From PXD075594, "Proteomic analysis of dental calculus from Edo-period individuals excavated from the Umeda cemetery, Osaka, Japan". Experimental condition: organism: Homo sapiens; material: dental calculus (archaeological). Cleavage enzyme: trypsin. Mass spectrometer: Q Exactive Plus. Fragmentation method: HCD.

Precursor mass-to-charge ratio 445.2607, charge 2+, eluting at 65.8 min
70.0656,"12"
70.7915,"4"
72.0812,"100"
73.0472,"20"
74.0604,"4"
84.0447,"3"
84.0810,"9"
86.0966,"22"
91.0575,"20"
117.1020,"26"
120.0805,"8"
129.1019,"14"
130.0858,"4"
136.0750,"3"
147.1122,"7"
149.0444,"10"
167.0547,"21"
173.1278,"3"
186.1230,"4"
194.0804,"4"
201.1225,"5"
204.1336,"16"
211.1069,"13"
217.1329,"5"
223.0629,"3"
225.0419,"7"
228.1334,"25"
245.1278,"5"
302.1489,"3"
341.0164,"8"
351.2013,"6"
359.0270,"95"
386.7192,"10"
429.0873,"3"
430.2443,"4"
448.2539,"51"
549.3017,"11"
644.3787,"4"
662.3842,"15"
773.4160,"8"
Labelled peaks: 72.08 is immonium V; 448.25 is y(4); 228.13 is b(2); 86.10 is immonium L/I; 204.13 is y(2); 662.38 is y(6); 129.10 is y(1)-H2O; 211.11 is b(2)-NH3; 70.07 is immonium P; 549.30 is y(5); 386.72 is y(7)-H2O 2+; 84.08 is immonium K-NH3; 773.42 is y(7)-NH3; 120.08 is immonium F; 147.11 is y(1); 351.20 is y(3); 217.13 is internal PF-CO; 245.13 is internal PF; 74.06 is immonium T; 644.38 is y(6)-H2O; 130.09 is y(1)-NH3; 186.12 is y(2)-H2O; 430.24 is y(4)-H2O; 84.04 is immonium Q-NH3; 302.15 is internal PFG
Leading candidate: VQLTPFGK
Posterior probability: 99%
Not ruled out: none
Modified residues: none
Chemical formula: C42H68N10O11
Backbone bonds with an ion: 6 of 7
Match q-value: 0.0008